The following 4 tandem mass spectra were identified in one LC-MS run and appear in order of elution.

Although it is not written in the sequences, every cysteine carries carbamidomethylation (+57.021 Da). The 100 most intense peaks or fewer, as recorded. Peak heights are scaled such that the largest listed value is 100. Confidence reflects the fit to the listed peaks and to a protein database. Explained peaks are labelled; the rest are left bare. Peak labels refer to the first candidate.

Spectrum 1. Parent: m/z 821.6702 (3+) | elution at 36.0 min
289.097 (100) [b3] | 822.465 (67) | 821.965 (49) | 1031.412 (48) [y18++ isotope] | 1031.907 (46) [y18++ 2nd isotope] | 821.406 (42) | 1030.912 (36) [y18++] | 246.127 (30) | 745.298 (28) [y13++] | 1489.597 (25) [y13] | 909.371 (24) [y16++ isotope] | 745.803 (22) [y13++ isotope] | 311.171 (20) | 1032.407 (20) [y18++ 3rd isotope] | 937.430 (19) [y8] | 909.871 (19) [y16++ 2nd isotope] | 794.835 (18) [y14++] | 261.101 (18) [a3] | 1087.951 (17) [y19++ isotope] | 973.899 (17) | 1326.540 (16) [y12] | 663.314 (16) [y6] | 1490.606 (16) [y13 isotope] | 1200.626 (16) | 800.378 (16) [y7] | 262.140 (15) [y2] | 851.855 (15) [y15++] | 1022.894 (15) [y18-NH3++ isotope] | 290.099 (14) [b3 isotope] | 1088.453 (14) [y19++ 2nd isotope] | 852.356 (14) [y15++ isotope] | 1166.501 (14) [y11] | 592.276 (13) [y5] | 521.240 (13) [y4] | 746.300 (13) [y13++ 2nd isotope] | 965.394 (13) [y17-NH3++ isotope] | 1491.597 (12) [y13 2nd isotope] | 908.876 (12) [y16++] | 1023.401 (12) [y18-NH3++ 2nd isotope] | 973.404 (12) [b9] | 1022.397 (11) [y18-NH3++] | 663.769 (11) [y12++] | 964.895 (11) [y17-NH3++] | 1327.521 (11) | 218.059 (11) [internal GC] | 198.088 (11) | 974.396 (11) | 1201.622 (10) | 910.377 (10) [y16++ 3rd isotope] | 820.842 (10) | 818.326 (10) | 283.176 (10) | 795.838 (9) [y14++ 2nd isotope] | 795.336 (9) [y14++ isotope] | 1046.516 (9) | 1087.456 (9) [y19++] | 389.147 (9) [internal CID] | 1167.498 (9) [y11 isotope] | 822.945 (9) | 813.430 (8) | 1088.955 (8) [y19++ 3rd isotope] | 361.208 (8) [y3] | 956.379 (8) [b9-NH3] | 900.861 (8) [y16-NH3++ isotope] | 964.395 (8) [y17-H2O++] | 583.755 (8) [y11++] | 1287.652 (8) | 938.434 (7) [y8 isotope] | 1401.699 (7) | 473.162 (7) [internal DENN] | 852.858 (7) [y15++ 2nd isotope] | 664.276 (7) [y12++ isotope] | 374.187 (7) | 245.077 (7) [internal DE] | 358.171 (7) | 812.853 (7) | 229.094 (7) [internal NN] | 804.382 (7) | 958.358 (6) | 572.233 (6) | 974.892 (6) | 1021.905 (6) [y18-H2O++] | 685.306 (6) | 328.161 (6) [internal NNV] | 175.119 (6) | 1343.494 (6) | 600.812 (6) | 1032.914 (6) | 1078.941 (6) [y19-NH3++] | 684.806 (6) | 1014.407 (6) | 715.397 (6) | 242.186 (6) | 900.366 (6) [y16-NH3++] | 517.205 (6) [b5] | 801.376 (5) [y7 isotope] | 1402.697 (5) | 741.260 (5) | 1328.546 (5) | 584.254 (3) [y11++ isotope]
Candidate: AGCIDENNVYCGGDHHAACVDK at M+1
Match confidence: 99%
Share of listed intensity explained: 67%

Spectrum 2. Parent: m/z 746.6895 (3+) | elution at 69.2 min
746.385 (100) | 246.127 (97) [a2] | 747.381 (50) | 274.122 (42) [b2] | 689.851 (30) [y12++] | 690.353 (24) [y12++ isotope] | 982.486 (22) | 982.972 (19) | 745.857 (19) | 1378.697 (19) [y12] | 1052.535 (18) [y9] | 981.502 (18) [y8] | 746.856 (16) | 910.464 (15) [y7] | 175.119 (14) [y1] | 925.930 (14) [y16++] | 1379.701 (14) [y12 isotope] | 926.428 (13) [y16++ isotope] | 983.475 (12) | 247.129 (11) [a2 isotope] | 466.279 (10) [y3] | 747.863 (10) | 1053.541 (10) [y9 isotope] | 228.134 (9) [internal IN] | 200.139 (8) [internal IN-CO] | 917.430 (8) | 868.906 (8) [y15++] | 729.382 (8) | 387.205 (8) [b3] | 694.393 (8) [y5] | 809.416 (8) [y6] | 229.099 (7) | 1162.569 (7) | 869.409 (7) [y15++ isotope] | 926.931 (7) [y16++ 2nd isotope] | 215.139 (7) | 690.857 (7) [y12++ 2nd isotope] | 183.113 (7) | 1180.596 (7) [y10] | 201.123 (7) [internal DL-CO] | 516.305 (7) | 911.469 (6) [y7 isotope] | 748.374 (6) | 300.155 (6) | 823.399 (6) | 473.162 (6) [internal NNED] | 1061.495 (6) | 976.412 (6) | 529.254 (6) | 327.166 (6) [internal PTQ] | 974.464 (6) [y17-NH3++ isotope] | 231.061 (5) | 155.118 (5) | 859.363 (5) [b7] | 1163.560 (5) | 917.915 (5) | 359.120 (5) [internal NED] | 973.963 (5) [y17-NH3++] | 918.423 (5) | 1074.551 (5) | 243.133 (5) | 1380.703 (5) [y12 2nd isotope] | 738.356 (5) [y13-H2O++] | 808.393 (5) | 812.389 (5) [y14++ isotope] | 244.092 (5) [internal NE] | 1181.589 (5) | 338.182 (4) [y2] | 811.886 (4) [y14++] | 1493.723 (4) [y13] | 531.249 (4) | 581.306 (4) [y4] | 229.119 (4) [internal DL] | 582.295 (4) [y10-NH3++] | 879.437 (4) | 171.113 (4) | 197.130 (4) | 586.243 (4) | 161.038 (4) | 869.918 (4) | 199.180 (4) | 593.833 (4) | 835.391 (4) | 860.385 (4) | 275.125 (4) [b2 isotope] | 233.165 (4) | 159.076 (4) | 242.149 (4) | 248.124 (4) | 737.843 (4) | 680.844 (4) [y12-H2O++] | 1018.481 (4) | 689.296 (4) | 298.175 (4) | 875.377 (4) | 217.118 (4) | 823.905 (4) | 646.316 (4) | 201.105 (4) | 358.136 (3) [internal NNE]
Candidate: CIINNEDPTQAATDLDKYR at M+1
Match confidence: 99%
Share of listed intensity explained: 53%

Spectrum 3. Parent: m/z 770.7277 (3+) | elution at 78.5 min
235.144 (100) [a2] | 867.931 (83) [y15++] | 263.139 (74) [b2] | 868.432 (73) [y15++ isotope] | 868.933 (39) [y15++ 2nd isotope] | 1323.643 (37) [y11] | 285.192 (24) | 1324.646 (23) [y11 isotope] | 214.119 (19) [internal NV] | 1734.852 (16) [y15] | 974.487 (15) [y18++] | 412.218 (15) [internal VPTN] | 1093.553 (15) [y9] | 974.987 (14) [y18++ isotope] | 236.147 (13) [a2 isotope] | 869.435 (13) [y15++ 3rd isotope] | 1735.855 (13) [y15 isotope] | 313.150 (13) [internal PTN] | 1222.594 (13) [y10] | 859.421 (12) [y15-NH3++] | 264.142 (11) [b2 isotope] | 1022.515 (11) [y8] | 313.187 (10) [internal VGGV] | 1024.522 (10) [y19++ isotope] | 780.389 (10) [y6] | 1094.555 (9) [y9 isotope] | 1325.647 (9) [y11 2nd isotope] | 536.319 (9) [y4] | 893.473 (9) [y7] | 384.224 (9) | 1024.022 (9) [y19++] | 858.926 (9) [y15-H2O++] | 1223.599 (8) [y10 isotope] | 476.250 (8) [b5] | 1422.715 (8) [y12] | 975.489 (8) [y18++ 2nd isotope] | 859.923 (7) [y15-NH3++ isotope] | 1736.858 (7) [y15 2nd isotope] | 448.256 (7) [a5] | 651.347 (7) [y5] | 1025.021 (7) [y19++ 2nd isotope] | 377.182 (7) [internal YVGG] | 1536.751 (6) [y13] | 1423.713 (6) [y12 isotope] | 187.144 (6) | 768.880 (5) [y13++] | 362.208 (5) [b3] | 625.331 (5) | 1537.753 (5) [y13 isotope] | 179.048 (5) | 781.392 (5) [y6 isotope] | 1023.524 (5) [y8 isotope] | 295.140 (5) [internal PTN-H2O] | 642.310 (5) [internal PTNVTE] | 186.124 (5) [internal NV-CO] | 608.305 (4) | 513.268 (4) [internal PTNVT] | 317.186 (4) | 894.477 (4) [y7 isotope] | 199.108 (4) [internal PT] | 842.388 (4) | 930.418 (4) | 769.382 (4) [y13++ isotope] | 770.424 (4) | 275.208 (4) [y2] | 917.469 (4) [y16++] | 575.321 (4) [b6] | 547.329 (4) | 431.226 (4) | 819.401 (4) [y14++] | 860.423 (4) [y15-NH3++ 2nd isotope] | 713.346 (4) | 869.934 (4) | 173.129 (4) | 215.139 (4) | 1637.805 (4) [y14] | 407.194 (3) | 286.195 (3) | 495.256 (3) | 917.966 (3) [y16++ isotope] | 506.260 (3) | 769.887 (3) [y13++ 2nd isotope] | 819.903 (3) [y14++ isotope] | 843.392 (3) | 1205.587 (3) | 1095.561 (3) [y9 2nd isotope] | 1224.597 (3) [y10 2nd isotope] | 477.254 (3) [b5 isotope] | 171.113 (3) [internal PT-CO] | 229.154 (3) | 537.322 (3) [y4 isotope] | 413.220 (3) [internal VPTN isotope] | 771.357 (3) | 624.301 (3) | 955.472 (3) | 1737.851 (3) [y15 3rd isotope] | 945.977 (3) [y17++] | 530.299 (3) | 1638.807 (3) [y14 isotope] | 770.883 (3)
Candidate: VYVGGVPTNVTEAEIEDNFKK at M+1
Match confidence: 99%
Share of listed intensity explained: 88%

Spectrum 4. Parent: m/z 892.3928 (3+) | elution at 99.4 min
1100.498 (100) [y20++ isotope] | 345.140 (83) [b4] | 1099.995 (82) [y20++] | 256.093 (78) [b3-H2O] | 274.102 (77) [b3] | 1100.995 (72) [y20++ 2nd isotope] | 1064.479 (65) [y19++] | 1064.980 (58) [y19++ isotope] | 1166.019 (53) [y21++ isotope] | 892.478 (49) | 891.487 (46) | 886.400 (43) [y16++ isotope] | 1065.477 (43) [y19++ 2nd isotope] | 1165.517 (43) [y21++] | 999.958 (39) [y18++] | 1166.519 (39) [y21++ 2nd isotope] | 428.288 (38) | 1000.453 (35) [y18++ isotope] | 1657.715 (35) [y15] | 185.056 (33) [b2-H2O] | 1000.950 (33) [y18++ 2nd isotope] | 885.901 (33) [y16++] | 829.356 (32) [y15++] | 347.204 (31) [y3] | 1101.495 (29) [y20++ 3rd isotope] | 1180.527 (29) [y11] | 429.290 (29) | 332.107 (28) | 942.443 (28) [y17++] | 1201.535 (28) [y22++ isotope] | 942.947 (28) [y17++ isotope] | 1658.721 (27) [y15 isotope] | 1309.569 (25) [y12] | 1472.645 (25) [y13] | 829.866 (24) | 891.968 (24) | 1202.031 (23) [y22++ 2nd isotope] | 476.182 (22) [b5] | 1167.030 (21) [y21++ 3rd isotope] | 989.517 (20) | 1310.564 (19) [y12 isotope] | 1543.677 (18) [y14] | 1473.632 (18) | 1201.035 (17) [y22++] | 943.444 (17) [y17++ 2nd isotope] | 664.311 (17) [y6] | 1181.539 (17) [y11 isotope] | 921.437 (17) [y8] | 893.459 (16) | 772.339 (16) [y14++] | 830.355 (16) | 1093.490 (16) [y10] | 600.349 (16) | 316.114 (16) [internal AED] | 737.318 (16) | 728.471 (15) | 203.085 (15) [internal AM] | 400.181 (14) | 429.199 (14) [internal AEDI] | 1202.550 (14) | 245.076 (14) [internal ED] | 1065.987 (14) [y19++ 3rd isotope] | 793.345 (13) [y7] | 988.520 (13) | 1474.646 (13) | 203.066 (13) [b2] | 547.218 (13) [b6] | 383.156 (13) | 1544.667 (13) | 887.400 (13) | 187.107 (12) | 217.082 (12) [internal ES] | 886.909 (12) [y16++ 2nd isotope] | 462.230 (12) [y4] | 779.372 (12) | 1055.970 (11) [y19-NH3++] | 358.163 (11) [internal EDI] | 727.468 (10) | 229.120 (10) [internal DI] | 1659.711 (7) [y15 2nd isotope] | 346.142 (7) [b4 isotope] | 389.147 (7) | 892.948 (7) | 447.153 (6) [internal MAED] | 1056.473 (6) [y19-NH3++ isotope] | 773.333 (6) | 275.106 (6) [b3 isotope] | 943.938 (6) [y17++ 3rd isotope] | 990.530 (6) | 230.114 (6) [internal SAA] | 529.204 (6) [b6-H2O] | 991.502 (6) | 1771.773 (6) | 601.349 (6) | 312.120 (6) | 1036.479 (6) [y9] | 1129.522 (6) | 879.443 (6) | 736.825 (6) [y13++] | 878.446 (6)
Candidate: DSAAMAEDIINAYESGDKEAMDTAR at M+1
Match confidence: 99%
Share of listed intensity explained: 77%

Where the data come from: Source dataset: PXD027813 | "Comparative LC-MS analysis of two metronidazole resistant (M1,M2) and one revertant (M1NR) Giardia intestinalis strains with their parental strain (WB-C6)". Sampled organism(s): Giardia lamblia ATCC 50803. Experimental condition: material: trophozoite cells; medium: TYI-S-33; strain: WB-C6; genotype: parental, metronidazole sensitive. Protein digestion was performed with trypsin. The mass spectrometer used was Q Exactive Plus, with HCD as the fragmentation method.